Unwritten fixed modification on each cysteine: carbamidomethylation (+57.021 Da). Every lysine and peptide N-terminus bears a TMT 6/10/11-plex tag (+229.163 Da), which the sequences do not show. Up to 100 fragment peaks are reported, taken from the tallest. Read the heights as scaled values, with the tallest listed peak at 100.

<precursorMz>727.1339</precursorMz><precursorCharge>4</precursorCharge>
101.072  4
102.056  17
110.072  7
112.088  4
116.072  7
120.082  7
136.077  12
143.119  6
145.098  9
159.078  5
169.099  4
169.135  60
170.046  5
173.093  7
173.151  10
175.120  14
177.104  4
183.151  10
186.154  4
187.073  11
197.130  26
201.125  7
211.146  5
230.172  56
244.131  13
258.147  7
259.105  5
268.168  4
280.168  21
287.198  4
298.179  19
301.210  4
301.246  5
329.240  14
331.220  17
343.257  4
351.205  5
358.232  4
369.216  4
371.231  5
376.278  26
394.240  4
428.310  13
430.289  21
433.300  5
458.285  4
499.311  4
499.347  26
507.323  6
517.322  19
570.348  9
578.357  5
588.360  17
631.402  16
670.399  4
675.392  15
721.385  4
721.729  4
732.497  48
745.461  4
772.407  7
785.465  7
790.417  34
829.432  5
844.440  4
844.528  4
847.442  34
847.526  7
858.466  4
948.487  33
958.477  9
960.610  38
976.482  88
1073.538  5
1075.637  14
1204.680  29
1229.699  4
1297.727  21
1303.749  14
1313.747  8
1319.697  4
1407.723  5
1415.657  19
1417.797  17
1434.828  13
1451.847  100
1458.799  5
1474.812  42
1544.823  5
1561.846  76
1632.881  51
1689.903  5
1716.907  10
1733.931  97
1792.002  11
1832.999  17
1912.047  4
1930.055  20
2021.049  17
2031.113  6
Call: TVSASDGEPVTASGNVEDIDSIRK
Probability: 0.99
Modified residues: only the fixed ones; Elemental formula: C116[13C]8H207N31[15N]2O46; Theoretical neutral mass: 2904.5082 Da; Explained intensity: 69%; From protein: Arginine--tRNA ligase (argS, Q0KFB0); Position in protein: 219-242; Taxon: Cupriavidus necator; Precursor neutral mass: 2904.506 Da; Order not fixed by the main ion series: S21-R23
Marked peaks: y1 at 376.278, y4 at 732.497, y5 at 847.526, y6 at 960.610, y7 at 1075.637, y8 at 1204.680, y9 at 1303.749, y10 at 1417.797, y11 at 1474.812, y12 at 1561.846, y13 at 1632.881, y14 at 1733.931, y15 at 1832.999, y16 at 1930.055, b1 at 331.220, b2 at 430.289, b3 at 517.322, b4 at 588.360, b5 at 675.392, b6 at 790.417, b7 at 847.442, b8 at 976.482, b9 at 1073.538, y12-NH3 at 1544.823, y14-NH3 at 1716.907, y14-H2O^2 at 858.466, y16-H2O at 1912.047, b3-H2O at 499.311, b4-H2O at 570.348, b6-H2O at 772.407, b7-H2O at 829.432, b8-H2O at 958.477, a8 at 948.487, internal-TA-CO at 145.098, internal-SA at 159.078, internal-PV-CO at 169.135, internal-TA at 173.093, internal-GE at 187.073, internal-PV at 197.130, internal-VT at 201.125, internal-VSA at 258.147, internal-SGN at 259.105, internal-PVT-H2O at 280.168, internal-PVT at 298.179, internal-PVTA at 369.216, immonium E at 102.056, immonium R-NH3 at 112.088, intact tag at 230.172

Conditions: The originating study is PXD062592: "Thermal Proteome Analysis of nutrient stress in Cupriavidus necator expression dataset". organism=Cupriavidus necator H16. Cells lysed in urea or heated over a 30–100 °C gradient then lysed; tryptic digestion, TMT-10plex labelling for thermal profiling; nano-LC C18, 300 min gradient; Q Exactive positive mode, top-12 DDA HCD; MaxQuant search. Experimental condition: strain: H16; material: cells. Proteins were subjected to digestion with trypsin. Spectrometer: Q Exactive. Where isotope peaks gave a fragment's charge, it was converted to its singly charged m/z.